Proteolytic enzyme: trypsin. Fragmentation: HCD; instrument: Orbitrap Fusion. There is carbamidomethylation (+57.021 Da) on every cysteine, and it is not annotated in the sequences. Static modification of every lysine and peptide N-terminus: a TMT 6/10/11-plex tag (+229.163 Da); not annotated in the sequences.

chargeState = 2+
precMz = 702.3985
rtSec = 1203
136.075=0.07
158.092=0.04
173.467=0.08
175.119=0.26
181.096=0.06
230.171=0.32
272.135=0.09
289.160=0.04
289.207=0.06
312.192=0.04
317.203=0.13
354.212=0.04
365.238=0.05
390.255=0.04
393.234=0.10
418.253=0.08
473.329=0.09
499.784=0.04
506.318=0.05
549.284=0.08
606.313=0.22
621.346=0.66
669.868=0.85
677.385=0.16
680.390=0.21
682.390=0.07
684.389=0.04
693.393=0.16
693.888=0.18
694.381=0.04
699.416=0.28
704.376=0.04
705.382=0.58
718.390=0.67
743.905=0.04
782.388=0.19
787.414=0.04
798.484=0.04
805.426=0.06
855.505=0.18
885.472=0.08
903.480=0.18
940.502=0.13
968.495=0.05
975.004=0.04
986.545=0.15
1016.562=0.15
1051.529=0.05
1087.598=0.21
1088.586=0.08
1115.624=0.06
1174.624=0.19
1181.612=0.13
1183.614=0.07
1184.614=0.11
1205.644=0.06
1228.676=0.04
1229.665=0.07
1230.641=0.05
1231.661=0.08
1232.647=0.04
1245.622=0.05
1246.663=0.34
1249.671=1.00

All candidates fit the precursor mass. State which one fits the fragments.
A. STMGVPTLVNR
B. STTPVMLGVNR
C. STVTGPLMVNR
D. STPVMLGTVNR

A

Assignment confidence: high, 99%
Matched peaks: 175.12 is y1 | 289.16 is y2 | 699.42 is y6 | 798.48 is y7 | 855.51 is y8 | 986.55 is y9 | 1087.60 is y10 | 317.20 is b1 | 418.25 is b2 | 549.28 is b3 | 606.31 is b4 | 705.38 is b5 | 903.48 is b7 | 1016.56 is b8 | 1115.62 is b9 | 1229.67 is b10 | 158.09 is y1-17 | 272.14 is y2-17 | 682.39 is y6-17 | 885.47 is b7-18 | 289.21 is a1 | 390.26 is a2 | 677.39 is a5 | 693.39 is prec-18^2 | 693.89 is prec-17^2 | 312.19 is int(PTL) | 230.17 is cleaved tag